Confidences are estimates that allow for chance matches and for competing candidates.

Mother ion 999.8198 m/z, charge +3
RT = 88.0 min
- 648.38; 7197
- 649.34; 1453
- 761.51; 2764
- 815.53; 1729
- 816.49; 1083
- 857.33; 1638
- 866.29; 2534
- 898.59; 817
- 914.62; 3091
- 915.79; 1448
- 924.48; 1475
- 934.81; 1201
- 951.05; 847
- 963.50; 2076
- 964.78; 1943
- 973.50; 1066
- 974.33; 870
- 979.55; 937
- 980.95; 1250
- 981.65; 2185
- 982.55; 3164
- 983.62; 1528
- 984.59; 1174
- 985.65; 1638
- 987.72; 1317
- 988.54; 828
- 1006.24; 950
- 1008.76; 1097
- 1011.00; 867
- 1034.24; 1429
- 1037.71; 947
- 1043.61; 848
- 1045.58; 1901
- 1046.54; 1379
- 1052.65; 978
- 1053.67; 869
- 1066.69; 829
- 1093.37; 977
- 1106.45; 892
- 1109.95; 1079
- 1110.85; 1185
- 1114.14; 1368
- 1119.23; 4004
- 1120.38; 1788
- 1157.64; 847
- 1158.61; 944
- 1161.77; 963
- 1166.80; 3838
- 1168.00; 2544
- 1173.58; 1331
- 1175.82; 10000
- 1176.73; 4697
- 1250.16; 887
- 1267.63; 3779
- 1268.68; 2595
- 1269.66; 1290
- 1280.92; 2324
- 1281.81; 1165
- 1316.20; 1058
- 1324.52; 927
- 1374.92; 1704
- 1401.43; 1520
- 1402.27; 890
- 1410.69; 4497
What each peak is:
ion	m/z
y(6)	648.38
y(7)	761.51
y(8)	924.48
y(9)	1052.65
y(11)	1267.63
b(7)	815.53
b(8)	914.62
b(9)	1045.58
b(10)	1173.58
b(15)^2+	866.29
b(17)^2+	973.50
b(18)^2+	1037.71
b(19)^2+	1119.23
b(20)^2+	1175.82
b(22)^2+	1280.92
b(23)^2+	1324.52
b(24)^2+	1374.92
b(25)^2+	1410.69
b(20)-H2O^2+	1166.80
y(6) M+1	649.34
b(8) M+1	915.79
b(9) M+1	1046.54
y(11) M+1	1268.68
Shortlist:
- KVEETDIVMQEVETVSQQYLPLSTAC(cam) | 0.99
Mods: carbamidomethylation on C26
Molecular formula: C128H209N31O47S2
Calculated monoisotopic mass: 2996.4359 Da
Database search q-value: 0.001
Source protein: Cytoplasmic dynein 1 heavy chain 1 (Dync1h1, Q9JHU4)
Residues: 3781-3806
Protein's organism: Mus musculus
Observed mass: 2996.438 Da
Cleavage: one end was not made by the enzyme
Order not shown by the fragments: K1-I7, E11-V15, S16-Q17, P21-L22

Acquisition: The sample was obtained from Mus musculus. The digesting enzyme was trypsin. Fragmentation was carried out by CID, with LTQ Orbitrap as the instrument. Expect fragment mass errors of up to 0.5 m/z.